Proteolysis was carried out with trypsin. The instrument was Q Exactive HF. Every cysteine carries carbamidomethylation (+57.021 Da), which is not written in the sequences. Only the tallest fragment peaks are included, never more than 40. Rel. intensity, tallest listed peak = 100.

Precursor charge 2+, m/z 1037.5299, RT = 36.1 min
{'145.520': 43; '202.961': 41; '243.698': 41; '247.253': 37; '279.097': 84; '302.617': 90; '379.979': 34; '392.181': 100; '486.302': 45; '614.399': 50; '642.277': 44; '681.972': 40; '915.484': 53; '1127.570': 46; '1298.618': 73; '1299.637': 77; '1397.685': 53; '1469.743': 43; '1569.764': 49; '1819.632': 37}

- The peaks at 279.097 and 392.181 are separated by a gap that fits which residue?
  The gap equals 113.084 and corresponds to leucine or isoleucine (L/I), which has a residue mass of 113.084.

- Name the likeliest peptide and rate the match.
  DYLLTAVGNPDGEDKPNKK (confidence 0.99)

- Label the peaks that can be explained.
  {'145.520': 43 none; '202.961': 41 none; '243.698': 41 none; '247.253': 37 none; '279.097': 84 b2; '302.617': 90 none; '379.979': 34 none; '392.181': 100 b3; '486.302': 45 y4; '614.399': 50 y5; '642.277': 44 none; '681.972': 40 none; '915.484': 53 y8; '1127.570': 46 y10; '1298.618': 73 y12; '1299.637': 77 none; '1397.685': 53 y13; '1469.743': 43 none; '1569.764': 49 y15; '1819.632': 37 none}

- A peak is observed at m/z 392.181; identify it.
  Ion: b3. m/z: 392.181. Corresponds to the first 3 residues (DYL), charge 1+.

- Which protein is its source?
  Fructose-bisphosphate aldolase (ASPBRDRAFT_115671, A0A1L9UX01), residues 310 to 328.

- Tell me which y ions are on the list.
  y4, y5, y8, y10, y12, y13 and y15.